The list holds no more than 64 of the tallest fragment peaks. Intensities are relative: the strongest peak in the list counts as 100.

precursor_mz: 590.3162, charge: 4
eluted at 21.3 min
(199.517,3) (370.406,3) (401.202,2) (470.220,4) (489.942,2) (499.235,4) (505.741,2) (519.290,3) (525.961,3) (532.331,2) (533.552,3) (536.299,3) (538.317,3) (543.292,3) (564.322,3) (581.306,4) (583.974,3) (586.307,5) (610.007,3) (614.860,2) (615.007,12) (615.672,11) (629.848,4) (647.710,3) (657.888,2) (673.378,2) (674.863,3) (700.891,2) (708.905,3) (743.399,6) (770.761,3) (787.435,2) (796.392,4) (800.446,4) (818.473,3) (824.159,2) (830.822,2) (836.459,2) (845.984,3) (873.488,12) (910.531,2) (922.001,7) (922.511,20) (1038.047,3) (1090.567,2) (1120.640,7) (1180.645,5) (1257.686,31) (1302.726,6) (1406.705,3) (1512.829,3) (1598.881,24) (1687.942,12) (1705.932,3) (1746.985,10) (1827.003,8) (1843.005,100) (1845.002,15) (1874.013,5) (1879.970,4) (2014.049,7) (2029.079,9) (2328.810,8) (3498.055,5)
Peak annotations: y16^4+ at 536.299, int. DKRW at 586.307, y14^3+ at 615.007, y11^2+ at 743.399, y13^2+ at 873.488, y14^2+ at 922.001, y9 at 1257.686, y12 at 1598.881, y14 at 1843.005, y15 at 2029.079
Leading candidate: ESLWPFLIDKRWRQTVFH
Confidence: 90%
Calculated monoisotopic mass: 2357.2433 Da
Precursor error: -3.2 ppm
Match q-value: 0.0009
Source protein: Methionine adenosyltransferase 2 subunit beta (Mat2b, Q99LB6)
Organism: Mus musculus
Order not fixed by the main ion series: E1-S2, I8-D9, K10-H18

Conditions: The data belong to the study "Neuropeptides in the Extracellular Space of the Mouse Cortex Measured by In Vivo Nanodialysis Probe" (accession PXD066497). Taxonomy: Mus musculus. Neuropeptides in the extracellular space of mouse primary somatosensory cortex were sampled in vivo with a membrane-free silicon nanodialysis probe and analysed by LC-MS (DDA-PASEF discovery, PRM-PASEF targeted). Somatosensory cortex tissue extracts were analysed by DDA to build a spectral library and to compare peptides with local mRNA expression. No protease digestion was performed before the peptides were measured. Measurements were performed with timsTOF Pro as the instrument.